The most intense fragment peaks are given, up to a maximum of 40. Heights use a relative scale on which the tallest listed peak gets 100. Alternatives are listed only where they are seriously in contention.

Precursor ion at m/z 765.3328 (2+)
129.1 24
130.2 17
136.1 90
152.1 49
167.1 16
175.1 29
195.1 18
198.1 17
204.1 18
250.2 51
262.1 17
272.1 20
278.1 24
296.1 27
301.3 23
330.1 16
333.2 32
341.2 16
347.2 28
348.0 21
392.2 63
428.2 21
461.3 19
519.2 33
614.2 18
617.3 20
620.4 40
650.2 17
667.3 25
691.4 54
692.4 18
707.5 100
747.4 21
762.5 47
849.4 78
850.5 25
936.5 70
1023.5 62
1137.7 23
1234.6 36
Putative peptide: QS(+79.97)PNSSSAATSVASR [almost certain]
Modified residues: phosphorylation on S2
Molecular formula: C56H97N20O28P
Calculated mass: 1528.6519 Da
Matched intensity: 47%
Source protein: Probable E3 ubiquitin-protein ligase IRF2BPL (Irf2bpl, Q8K3X4)
Residues: 194-208
Organism: Mus musculus
Precursor neutral mass: 1528.651 Da
Stretches of unproven order: Q1-S2, S11-V12
Assigned peaks: y1 175.1, y2 262.1, y3 333.2, y5 519.2, y6 620.4, y7 691.4, y8 762.5, y9 849.4, y10 936.5, y11 1023.5, y12 1137.7, y13 1234.6, b2 296.1, b2-H3PO4 198.1, b2-H2O 278.1, y7 13C 692.4, y9 13C 850.5

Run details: The sample originates from Mus musculus. The instrument was Orbitrap Fusion Lumos. MS2 resolution: low (0.5 m/z tolerance).